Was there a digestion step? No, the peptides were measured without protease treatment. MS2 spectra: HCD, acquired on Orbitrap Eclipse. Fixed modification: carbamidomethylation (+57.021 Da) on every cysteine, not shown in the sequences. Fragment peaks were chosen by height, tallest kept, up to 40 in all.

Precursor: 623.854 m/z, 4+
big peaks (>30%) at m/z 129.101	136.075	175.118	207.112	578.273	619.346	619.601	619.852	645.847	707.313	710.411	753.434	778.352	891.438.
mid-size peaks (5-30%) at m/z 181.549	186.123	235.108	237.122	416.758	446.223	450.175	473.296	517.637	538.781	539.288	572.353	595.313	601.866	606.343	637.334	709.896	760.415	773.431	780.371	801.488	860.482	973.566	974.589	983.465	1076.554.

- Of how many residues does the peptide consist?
  The peptide has 21 residues.

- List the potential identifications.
  * AYEKRVLITKTLGKIAEKCDR (prob. 99%)

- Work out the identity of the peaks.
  {"136.075": "immonium Y", "175.118": "y1", "186.123": "int GK", "207.112": "a2", "235.108": "b2", "446.223": "y7^2+", "450.175": "y3", "538.781": "y9^2+", "572.353": "b15^3+", "578.273": "y4", "595.313": "y10^2+", "601.866": "b10^2+", "619.346": "precursor-18^4+", "619.601": "precursor-17^4+", "619.852": "precursor-17^4+ 13C", "637.334": "y11-17^2+", "645.847": "y11^2+", "707.313": "y5", "709.896": "y12^2+", "710.411": "y18^3+", "753.434": "y19^3+", "760.415": "y13^2+", "773.431": "b20^3+", "778.352": "y6", "801.488": "b14^2+", "860.482": "b7", "891.438": "y7", "973.566": "b8", "1076.554": "y9"}

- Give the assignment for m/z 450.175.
  It is y3 at m/z 450.175: the last 3 residues (CDR), charge 1+.

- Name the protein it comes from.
  Secretoglobin family 1D member 1 (SCGB1D1, O95968), residues 70 to 90.

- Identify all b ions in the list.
  b2, b7, b8, b10, b14, b15 and b20.